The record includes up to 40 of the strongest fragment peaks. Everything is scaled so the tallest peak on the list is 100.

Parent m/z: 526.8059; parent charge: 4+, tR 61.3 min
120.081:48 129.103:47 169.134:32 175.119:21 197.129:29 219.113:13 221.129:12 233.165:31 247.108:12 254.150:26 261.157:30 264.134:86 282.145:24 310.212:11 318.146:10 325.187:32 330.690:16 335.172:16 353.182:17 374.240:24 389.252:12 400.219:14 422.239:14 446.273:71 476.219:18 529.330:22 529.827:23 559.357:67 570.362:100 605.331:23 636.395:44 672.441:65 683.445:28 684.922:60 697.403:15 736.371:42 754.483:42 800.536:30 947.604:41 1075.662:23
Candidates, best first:
- FLKSEMPPVQFKLLGTLR (99%)
Modifications: none
Theoretical neutral mass: 2103.1915 Da
Precursor error: +1.4 ppm
Taxon: Homo sapiens
Observed mass: 2103.194 Da
Residues the ladder does not order: F1-L2, S4-E5, P8-V9, G15-L17
Labelled peaks: y4 = 446.273, y5 = 559.357, y6 = 672.441, y12^2 = 684.922, immonium F = 120.081, y11^2 = 636.395, b6 = 736.371, y8 = 947.604, int. PV-28 = 169.134, int. PVQ = 325.187, a2 = 233.165, y7 = 800.536, b2 = 261.157, int. PV = 197.129, b5 = 605.331, y9-17^2 = 529.827, y9 = 1075.662, y9-18^2 = 529.330, y1 = 175.119, int. KSEM = 476.219, int. PPVQFK = 697.403, int. PPVQ = 422.239, b3 = 389.252

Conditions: Species sampled: Homo sapiens. The peptides result from digestion with trypsin. The data were collected using HCD fragmentation.